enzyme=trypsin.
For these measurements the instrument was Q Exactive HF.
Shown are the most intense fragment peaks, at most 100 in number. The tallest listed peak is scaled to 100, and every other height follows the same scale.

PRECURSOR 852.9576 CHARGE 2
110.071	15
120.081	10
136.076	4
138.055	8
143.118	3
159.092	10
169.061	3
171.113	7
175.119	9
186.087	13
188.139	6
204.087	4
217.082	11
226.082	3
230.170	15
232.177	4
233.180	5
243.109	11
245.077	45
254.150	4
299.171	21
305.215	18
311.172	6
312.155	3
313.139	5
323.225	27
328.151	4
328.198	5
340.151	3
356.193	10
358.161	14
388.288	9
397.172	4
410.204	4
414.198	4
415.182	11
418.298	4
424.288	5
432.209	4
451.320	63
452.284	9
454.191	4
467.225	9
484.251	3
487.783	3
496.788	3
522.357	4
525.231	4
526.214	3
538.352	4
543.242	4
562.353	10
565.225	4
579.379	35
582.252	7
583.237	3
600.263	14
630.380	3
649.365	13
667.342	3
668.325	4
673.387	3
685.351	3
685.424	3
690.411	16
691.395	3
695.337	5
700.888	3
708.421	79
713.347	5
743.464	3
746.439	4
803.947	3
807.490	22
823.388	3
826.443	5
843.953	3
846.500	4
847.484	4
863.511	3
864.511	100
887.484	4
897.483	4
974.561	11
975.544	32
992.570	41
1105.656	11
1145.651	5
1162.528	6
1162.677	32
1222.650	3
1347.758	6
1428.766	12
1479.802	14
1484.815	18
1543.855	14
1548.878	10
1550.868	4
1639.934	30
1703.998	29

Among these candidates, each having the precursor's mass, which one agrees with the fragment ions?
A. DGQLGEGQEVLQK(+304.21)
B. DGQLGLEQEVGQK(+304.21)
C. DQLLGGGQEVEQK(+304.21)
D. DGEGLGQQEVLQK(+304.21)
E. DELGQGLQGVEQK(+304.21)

E. b and y ions matched: 5 for A, 7 for B, 4 for C, 2 for D and 16 for E.

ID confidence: 0.99
Peak identities:
143.12 LG-CO internal
171.11 LG internal
186.09 GQ internal
217.08 a2
243.11 GQG internal
245.08 b2
299.17 LGQ internal
305.22 cleaved tag
340.15 b3-H2O
356.19 LGQG internal
358.16 b3
397.17 b4-H2O
414.20 QGVE internal
415.18 b4
451.32 y1
487.78 y6-H2O++
496.79 y6++
525.23 b5-H2O
526.21 b5-NH3
543.24 b5
562.35 y2-NH3
579.38 y2
582.25 b6-H2O
583.24 b6-NH3
600.26 b6
685.35 a7
690.41 y3-H2O
691.40 y3-NH3
695.34 b7-H2O
708.42 y3
713.35 b7
807.49 y4
823.39 b8-H2O
843.95 prec-H2O++
846.50 y5-H2O
847.48 y5-NH3
864.51 y5
974.56 y6-H2O
975.54 y6-NH3
992.57 y6
1105.66 y7
1145.65 y8-NH3
1162.68 y8
1347.76 y10